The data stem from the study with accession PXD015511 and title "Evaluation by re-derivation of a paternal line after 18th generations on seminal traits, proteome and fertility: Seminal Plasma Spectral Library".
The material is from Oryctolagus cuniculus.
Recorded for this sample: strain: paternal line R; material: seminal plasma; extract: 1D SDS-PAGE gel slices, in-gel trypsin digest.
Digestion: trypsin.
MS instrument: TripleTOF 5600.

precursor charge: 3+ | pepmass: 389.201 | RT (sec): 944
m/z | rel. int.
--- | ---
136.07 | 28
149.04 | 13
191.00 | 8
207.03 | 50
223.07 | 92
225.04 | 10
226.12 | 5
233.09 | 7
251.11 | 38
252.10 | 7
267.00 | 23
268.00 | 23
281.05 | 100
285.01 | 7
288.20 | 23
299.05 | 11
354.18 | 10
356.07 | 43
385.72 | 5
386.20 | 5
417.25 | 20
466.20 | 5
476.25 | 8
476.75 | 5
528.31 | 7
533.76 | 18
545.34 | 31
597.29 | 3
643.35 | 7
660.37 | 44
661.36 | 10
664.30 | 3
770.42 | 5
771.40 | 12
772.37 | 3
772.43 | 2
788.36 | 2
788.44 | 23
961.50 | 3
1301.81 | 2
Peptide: VDYQDKELR, very high, 99%
Modifications: none | Monoisotopic mass: 1164.5775 Da | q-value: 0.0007 | Observed mass: 1164.581 Da | Order taken from the database: L8-R9
Interpreted peaks: imm Y = 136.07, y2+ = 288.20, y6-NH3++ = 386.20, y3+ = 417.25, y7++ = 476.25, y4-NH3+ = 528.31, y8++ = 533.76, y4+ = 545.34, y5-NH3+ = 643.35, y5+ = 660.37, y6-H2O+ = 770.42, y6-NH3+ = 771.40, y6+ = 788.44